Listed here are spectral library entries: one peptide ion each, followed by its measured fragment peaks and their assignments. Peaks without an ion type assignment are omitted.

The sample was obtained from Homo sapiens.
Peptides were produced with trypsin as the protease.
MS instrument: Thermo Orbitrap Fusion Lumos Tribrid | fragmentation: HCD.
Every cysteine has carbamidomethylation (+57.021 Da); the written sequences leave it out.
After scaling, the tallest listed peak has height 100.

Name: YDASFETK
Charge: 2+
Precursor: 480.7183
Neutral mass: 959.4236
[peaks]
84.0440 = 2 imm E-H2O | 84.0804 = 5 imm K-NH3
102.0544 = 1 imm E | 120.0803 = 13 imm F
129.1017 = 7 y1-H2O | 130.0858 = 4 y1-NH3
136.0753 = 100 imm Y | 147.1124 = 6 y1
159.0760 = 2 int(AS) | 187.0705 = 2 int(DA)
207.1123 = 8 int(SF-CO) | 230.1494 = 5 y2-H2O
235.1075 = 3 int(SF) | 248.1599 = 18 y2
249.1232 = 1 int(FE-CO) | 251.1020 = 13 a2
256.0922 = 3 int(DAS-H2O) | 274.1028 = 3 int(DAS)
277.1177 = 5 int(FE) | 279.0972 = 10 b2
359.1924 = 8 y3-H2O | 364.1501 = 2 int(SFE)
377.2030 = 4 y3 | 378.1645 = 2 int(FET)
435.1861 = 1 int(ASFE) | 524.2720 = 4 y4
611.3040 = 5 y5 | 682.3417 = 6 y6
797.3699 = 3 y7
//
ID confidence: 99%

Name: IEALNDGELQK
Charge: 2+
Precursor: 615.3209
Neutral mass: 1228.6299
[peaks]
86.0963 = 83 imm L/I | 87.0549 = 6 imm N
102.0551 = 8 imm E | 129.1016 = 17 y1-H2O
130.0861 = 14 y1-NH3 | 147.1128 = 17 y1
215.1389 = 75 a2 | 243.1338 = 100 b2
258.1441 = 14 y2-NH3 | 314.1707 = 38 b3
388.2593 = 15 y3 | 416.1400 = 16 int(NDGE)
574.3179 = 22 y5 | 689.3593 = 14 y6
803.3921 = 21 y7 | 987.5012 = 16 y9
//
ID confidence: 99%